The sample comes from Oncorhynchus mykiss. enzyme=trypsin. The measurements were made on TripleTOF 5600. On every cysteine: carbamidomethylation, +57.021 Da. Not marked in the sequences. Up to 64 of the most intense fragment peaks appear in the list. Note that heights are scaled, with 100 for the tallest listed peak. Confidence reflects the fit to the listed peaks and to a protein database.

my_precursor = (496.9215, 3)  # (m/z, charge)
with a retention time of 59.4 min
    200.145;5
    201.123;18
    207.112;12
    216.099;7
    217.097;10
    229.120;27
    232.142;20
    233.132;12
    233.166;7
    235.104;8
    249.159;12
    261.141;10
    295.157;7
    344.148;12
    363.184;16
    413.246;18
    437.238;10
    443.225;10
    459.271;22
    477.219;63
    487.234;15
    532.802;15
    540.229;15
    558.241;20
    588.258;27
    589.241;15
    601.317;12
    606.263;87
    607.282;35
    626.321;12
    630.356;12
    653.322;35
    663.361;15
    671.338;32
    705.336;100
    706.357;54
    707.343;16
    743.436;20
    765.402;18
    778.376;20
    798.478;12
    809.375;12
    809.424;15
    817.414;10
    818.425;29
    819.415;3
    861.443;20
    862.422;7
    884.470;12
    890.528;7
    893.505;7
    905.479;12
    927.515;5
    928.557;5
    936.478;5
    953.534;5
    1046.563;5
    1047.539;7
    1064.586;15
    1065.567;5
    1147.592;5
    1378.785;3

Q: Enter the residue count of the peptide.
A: 14 amino acid residues.

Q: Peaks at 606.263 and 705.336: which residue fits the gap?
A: A difference of 99.073 is observed; it matches valine (V), residue mass 99.068.

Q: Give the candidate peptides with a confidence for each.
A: AGSQVDILVENMGR (0.99)

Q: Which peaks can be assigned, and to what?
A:
201.123,int DI-CO
216.099,b3
229.120,int DI
232.142,y2
363.184,y3
443.225,b5
477.219,y4
558.241,b6
588.258,y5-H2O
589.241,y5-NH3
606.263,y5
653.322,b7-H2O
671.338,b7
705.336,y6
818.425,y7

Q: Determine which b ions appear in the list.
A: b3, b5, b6 and b7.

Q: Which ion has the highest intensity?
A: Peak at m/z 705.336, assigned y6: the last 6 residues (VENMGR), charge 1+.